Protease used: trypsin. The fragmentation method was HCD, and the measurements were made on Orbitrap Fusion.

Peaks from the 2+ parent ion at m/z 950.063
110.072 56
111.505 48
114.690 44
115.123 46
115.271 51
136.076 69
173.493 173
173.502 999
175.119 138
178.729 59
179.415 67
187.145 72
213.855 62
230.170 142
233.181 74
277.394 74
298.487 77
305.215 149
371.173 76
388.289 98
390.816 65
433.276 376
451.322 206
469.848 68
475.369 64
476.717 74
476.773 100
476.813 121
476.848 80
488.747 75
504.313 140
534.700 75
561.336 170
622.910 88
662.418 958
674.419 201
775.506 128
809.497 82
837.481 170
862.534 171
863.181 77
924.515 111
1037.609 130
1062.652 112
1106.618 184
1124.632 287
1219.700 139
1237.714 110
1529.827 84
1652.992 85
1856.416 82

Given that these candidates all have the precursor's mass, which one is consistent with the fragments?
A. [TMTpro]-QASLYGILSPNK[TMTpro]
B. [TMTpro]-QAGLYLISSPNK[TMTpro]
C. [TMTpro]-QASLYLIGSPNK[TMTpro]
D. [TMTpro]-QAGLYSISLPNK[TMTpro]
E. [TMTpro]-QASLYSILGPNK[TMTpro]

D
Matches among the b and y ions: 8 for A, 9 for B, 5 for C, 14 for D and 5 for E.

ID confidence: 99%
Peak assignments: 451.322 [y1]; 662.418 [y3]; 775.506 [y4]; 862.534 [y5]; 1062.652 [y7]; 433.276 [b1]; 504.313 [b2]; 561.336 [b3]; 674.419 [b4]; 837.481 [b5]; 924.515 [b6]; 1037.609 [b7]; 1124.632 [b8]; 1237.714 [b9]; 1106.618 [b8-H2O]; 1219.700 [b9-H2O]; 136.076 [imm Y]; 305.215 [tag ion]